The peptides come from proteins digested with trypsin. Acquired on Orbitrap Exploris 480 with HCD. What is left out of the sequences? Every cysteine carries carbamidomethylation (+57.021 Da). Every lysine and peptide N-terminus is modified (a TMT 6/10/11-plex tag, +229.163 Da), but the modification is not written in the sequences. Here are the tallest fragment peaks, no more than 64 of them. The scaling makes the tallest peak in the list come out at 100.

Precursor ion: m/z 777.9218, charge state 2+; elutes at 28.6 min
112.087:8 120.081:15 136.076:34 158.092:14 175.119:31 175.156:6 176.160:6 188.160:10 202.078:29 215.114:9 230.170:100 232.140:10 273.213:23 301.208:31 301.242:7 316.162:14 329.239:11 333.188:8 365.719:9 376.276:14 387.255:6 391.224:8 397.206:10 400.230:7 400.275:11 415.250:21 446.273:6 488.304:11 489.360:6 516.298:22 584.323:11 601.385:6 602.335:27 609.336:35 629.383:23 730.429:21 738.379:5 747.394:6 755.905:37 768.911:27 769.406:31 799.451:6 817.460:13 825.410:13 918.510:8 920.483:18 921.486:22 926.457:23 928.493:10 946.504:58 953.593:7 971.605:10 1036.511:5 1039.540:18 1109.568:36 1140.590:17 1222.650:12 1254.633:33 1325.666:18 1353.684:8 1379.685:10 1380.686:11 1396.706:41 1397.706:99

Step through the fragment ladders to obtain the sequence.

Precursor (2+) at m/z 777.9218: neutral mass 1553.829 Da.

y-ion ladder, read starting at the C-terminus, from H2O plus a proton (19.018):
y1 175.119: +156.101 = R
y2 232.140: +57.021 = G
y3 333.188: +101.048 = T
y4 446.273: +113.085 = L/I
y5 609.336: +163.063 = Y
y6 738.379: +129.043 = E
y7 825.410: +87.031 = S
y8 926.457: +101.047 = T
y9 1039.540: +113.083 = L/I
y10 1140.590: +101.050 = T
y11 1254.633: +114.043 = N
What is left from the last y ion to MH+: 300.20 = A with the terminal +229.16

b series, N-terminal end first, starting from the mass of a proton (1.007):
b1 301.208: +300.201 = A with the terminal +229.16
b2 415.250: +114.042 = N
b3 516.298: +101.048 = T
b4 629.383: +113.085 = L/I
b5 730.429: +101.046 = T
b6 817.460: +87.031 = S
b7 946.504: +129.044 = E
b8 1109.568: +163.064 = Y
b9 1222.650: +113.082 = L/I
End of the b ladder to MH+ - H2O: 314.18 = residues not identified by this step

The match is the peptide ANTLTSEYLTGR. Its calculated mass is 1553.825 Da. Caveat: nothing in these steps tells L from I.

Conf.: 99%
Peak labels:
mz,ion
112.087,immonium R-NH3
136.076,immonium Y
158.092,y1-NH3
175.119,y1
215.114,y2-NH3
230.170,intact tag
232.140,y2
273.213,a1
301.208,b1
316.162,y3-NH3
333.188,y3
387.255,a2
415.250,b2
446.273,y4
488.304,a3
516.298,b3
601.385,a4
609.336,y5
629.383,b4
730.429,b5
738.379,y6
768.911,prec-H2O++
769.406,prec-NH3++
799.451,b6-H2O
817.460,b6
825.410,y7
918.510,a7
926.457,y8
928.493,b7-H2O
946.504,b7
1039.540,y9
1109.568,b8
1140.590,y10
1222.650,b9
1254.633,y11